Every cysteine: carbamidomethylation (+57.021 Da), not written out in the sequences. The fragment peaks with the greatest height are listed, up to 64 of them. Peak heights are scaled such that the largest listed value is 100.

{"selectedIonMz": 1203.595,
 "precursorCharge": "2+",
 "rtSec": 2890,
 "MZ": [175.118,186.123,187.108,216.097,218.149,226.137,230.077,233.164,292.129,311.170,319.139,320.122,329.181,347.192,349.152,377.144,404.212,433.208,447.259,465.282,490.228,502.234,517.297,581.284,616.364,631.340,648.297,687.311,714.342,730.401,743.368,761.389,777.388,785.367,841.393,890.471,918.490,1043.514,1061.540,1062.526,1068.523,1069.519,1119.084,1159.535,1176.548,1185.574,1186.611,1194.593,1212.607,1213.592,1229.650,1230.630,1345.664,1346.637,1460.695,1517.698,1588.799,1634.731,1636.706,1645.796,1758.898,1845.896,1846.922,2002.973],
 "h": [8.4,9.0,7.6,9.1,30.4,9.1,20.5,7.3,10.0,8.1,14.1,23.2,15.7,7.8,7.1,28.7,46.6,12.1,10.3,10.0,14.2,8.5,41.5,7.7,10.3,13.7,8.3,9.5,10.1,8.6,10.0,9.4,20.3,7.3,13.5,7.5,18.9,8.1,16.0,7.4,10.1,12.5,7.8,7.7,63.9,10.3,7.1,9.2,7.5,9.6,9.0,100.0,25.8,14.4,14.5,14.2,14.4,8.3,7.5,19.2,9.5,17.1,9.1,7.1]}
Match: unidentified

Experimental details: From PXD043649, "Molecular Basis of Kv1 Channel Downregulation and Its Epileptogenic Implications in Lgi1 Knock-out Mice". Source species: Mus musculus. Digested with trypsin. MS/MS acquired on Q Exactive.